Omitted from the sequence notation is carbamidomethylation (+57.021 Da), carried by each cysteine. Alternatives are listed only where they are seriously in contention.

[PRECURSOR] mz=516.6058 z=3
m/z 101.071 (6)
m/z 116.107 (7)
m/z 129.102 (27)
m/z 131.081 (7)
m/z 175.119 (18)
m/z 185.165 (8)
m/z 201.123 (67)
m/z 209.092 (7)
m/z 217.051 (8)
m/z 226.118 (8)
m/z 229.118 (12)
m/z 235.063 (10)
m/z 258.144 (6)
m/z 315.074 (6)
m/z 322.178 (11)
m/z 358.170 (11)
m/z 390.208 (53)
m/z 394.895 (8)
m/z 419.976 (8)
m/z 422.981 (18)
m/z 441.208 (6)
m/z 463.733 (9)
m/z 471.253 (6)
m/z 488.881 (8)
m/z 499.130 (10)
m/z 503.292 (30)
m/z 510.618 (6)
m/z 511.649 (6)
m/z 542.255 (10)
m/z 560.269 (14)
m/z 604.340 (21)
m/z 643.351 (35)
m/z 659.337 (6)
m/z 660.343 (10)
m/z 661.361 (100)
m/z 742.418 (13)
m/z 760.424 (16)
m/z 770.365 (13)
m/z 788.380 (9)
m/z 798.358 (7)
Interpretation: DIK(gg)DTTVGTLSQR, secure
PTMs: a diglycine remnant of ubiquitin on K3
Calculated monoisotopic mass: 1546.7951 Da
Precursor mass error: +0.3 ppm
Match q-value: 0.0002
Species: Homo sapiens
Precursor neutral mass: 1546.796 Da
What each peak is: {"Imm-Q": 101.071, "y1": 175.119, "a2": 201.123, "b2": 229.118, "int. TVG": 258.144, "y6-H2O++": 322.178, "int. K(gg)D": 358.170, "y3": 390.208, "b8-H2O++": 463.733, "b3": 471.253, "y4": 503.292, "int. K(gg)DTT": 560.269, "y5": 604.340, "y6-H2O": 643.351, "y11++": 660.343, "y6": 661.361, "y7-H2O": 742.418, "y7": 760.424, "b6-H2O": 770.365, "b6": 788.380}

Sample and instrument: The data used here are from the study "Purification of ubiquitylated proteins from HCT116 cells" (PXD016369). Sample from Homo sapiens. Experimental condition: strain: HCT116; material: cells; health: colon carcinoma; treatment: untreated; dose: 0 M; time: 0 min; extract: di-Gly peptide enrichment of TUBE-captured ubiquitylated proteins. Enzymatic digestion was performed using trypsin. The measurements were made on Q Exactive.